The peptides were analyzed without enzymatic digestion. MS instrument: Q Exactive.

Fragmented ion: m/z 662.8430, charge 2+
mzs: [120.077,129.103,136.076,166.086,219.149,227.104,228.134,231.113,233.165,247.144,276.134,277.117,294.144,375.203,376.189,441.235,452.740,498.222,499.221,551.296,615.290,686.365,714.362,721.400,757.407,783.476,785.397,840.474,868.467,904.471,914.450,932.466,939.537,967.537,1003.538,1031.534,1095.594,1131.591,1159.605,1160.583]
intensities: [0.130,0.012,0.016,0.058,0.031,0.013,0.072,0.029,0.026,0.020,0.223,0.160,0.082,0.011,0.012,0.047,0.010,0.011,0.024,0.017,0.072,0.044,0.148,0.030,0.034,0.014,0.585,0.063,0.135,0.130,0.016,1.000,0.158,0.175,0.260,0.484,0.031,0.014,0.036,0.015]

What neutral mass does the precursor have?
1323.671 Da, obtained as 2 × (m/z − 1.00728).

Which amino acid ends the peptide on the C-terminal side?
The residue is phenylalanine (F).

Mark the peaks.
166.086 (y1); 219.149 (internal FV-CO); 228.134 (internal VQ); 247.144 (internal FV); 276.134 (y2-H2O); 277.117 (y2-NH3); 294.144 (y2); 375.203 (y3-H2O); 376.189 (y3-NH3); 551.296 (b5-CH4SO); 615.290 (b5); 686.365 (a6); 714.362 (b6); 721.400 (b7-CH4SO); 757.407 (a7); 785.397 (b7); 868.467 (b8-CH4SO); 904.471 (a8); 914.450 (b8-H2O); 932.466 (b8); 967.537 (b9-CH4SO); 1003.538 (a9); 1031.534 (b9); 1095.594 (b10-CH4SO)

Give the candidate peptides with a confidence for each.
RPVM(ox)DVAFVQF 0.99

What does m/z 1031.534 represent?
m/z 1031.534, ion b9, the first 9 residues (RPVMDVAFV), charge 1+.